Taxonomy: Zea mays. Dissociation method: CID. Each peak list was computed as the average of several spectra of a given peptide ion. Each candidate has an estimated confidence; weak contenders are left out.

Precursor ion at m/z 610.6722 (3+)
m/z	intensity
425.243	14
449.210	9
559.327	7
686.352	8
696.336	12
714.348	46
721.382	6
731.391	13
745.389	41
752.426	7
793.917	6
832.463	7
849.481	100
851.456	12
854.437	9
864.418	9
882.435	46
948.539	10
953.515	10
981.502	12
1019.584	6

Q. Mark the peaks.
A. 425.24 (y8(2+)) | 449.21 (b3) | 686.35 (a6) | 696.34 (b6-H2O) | 714.35 (b6) | 745.39 (b14(2+)) | 752.43 (y7) | 793.92 (b15(2+)) | 832.46 (y8-NH3) | 849.48 (y8) | 854.44 (a8) | 864.42 (b8-H2O) | 882.44 (b8) | 948.54 (y9) | 953.52 (a9) | 981.50 (b9) | 1019.58 (y10)

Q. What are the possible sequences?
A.
1. EYRPPAPAVPSRPAPPK (prob. 99%)

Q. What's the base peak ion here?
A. m/z 849.481 is labelled y8, which refers to the last 8 residues (PSRPAPPK), charge 1+.

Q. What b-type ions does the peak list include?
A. b3, b6, b8, b9, b14 and b15.